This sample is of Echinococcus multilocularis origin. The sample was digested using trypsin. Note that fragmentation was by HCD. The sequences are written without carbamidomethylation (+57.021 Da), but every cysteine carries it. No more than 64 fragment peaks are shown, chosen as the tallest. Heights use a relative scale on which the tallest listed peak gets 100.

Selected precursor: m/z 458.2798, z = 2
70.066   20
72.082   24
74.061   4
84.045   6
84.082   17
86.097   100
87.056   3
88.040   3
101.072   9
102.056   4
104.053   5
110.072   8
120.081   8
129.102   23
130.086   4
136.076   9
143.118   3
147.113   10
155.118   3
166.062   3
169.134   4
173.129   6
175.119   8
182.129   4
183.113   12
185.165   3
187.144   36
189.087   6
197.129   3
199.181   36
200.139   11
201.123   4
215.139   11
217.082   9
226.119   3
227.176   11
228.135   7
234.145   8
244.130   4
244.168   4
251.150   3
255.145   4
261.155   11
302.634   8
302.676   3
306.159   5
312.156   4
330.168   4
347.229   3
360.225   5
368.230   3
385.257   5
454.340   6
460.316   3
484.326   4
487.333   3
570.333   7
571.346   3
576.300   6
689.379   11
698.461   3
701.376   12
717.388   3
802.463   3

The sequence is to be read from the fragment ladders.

At charge 2+, a precursor m/z of 458.2798 gives a neutral mass of 914.545 Da.

y series, C-terminal end first, starting from the mass of water plus a proton (19.018):
y1 147.113: +128.095 = K
y2 261.155: +114.042 = N
y3 360.225: +99.070 = V
y5 576.300: +216.075 = maybe D + T, or E + S; order not shown
y6 689.379: +113.079 = L/I
y7 802.463: +113.084 = L/I
Step from the final y ion to the whole peptide (MH+): 113.09 = L/I

Combined: LLL[216.075 Da]VNK. These steps give only the mass of each gap. L = Leu or Ile.

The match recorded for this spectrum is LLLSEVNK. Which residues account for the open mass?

216.075 = SE (calculated 216.075)
Calculated mass 914.544 Da; observed 914.545 Da.

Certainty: 99%
Fragment ions: 147.113 [y1+] | 261.155 [y2+] | 360.225 [y3+] | 576.300 [y5+] | 689.379 [y6+] | 802.463 [y7+] | 227.176 [b2+] | 129.102 [y1-H2O+] | 130.086 [y1-NH3+] | 244.130 [y2-NH3+] | 199.181 [a2+] | 312.156 [internal-LSE-H2O] | 330.168 [internal-LSE] | 72.082 [Imm-V] | 84.045 [Imm-E-H2O] | 84.082 [Imm-K-NH3] | 86.097 [Imm-L/I] | 87.056 [Imm-N] | 102.056 [Imm-E]